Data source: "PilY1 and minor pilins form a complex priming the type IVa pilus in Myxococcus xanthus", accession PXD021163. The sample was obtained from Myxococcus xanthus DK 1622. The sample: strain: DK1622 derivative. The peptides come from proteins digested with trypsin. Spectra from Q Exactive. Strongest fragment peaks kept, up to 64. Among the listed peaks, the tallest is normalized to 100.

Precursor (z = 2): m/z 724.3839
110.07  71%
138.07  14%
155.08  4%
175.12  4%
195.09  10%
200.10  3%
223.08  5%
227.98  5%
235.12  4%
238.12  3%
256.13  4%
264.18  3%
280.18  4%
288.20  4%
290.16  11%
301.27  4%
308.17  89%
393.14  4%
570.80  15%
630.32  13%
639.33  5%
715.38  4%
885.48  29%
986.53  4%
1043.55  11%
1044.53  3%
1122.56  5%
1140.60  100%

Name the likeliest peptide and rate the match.
- IGHPGTPAATQELR, probability 99%

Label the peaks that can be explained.
110.07 H immonium, 155.08 PG internal, 175.12 y(1)+, 195.09 GH internal, 235.12 HP internal, 238.12 PGT-H2O internal, 256.13 PGT internal, 280.18 a(3)+, 288.20 y(2)+, 290.16 b(3)-H2O+, 308.17 b(3)+, 570.80 y(11)++, 630.32 y(12)-H2O++, 639.33 y(12)++, 715.38 p-H2O++, 885.48 y(8)+, 986.53 y(9)+, 1043.55 y(10)+, 1140.60 y(11)+